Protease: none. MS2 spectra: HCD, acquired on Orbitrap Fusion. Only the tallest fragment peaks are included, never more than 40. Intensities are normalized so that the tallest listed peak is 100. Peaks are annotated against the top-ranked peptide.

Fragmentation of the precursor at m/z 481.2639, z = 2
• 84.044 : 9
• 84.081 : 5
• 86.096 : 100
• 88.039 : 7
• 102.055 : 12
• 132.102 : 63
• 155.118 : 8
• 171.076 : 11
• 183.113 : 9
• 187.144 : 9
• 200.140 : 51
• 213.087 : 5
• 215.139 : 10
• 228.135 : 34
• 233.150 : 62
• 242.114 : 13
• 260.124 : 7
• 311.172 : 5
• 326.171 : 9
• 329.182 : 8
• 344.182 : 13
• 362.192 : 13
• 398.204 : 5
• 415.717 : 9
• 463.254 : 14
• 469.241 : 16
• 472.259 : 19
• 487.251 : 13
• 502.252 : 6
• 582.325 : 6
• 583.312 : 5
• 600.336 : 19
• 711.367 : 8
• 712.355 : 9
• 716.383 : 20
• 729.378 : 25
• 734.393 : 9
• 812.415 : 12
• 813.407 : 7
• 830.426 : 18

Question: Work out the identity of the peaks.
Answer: 132.102 (y1), 233.150 (y2), 362.192 (y3), 734.393 (y7), 228.135 (b2), 329.182 (b3), 487.251 (b5), 600.336 (b6), 729.378 (b7), 830.426 (b8), 215.139 (y2-H2O), 344.182 (y3-H2O), 716.383 (y7-H2O), 311.172 (b3-H2O), 398.204 (b4-H2O), 469.241 (b5-H2O), 582.325 (b6-H2O), 583.312 (b6-NH3), 711.367 (b7-H2O), 712.355 (b7-NH3), 812.415 (b8-H2O), 813.407 (b8-NH3), 200.140 (a2), 472.259 (parent-H2O²⁺), 242.114 (internal TSA-H2O), 260.124 (internal TSA), 84.044 (imm. E-H2O), 86.096 (imm. L/I), 102.055 (imm. E)

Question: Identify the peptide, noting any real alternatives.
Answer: NLTSAIETL (prob. 99%)

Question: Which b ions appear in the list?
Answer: b2, b3, b5, b6, b7 and b8.

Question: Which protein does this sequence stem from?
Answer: Translation initiation factor eIF2B subunit alpha (EIF2B1, Q14232), residues 48 to 56.

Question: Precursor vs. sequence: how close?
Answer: theoretical_mz=481.2637; error=+0.5 ppm.